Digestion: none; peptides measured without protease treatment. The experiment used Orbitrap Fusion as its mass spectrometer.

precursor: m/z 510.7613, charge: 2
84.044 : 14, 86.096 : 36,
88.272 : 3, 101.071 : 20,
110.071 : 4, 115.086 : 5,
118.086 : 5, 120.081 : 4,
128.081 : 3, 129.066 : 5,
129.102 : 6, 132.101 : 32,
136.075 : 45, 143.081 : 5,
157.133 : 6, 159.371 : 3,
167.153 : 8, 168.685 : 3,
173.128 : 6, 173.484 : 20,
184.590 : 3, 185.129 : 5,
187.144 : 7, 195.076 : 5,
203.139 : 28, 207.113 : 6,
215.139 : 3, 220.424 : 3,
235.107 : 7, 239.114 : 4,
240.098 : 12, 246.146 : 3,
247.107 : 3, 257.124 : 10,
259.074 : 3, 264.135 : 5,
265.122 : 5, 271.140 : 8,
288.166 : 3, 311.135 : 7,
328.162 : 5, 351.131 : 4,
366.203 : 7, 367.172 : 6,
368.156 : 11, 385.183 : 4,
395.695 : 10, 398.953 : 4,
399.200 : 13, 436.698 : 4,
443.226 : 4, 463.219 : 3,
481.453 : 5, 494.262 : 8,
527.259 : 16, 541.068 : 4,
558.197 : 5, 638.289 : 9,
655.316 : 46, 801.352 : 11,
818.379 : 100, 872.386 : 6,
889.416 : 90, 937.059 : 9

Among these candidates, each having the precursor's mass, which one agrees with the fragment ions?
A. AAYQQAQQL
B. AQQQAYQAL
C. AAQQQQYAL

C. In terms of matched b and y ions, the counts are 3 for A, 7 for B and 11 for C.

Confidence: 0.99
Fragment annotation:
84.04 immonium Q-NH3
86.10 immonium L/I
101.07 immonium Q
115.09 a2
132.10 y1
136.08 immonium Y
143.08 b2
185.13 y2-H2O
203.14 y2
207.11 internal-YA-CO
235.11 internal-YA
257.12 internal-QQ
271.14 b3
328.16 internal-AQQ
366.20 y3
385.18 internal-QQQ
399.20 b4
494.26 y4
527.26 b5
638.29 b6-NH3
655.32 b6
801.35 b7-NH3
818.38 b7
872.39 b8-NH3
889.42 b8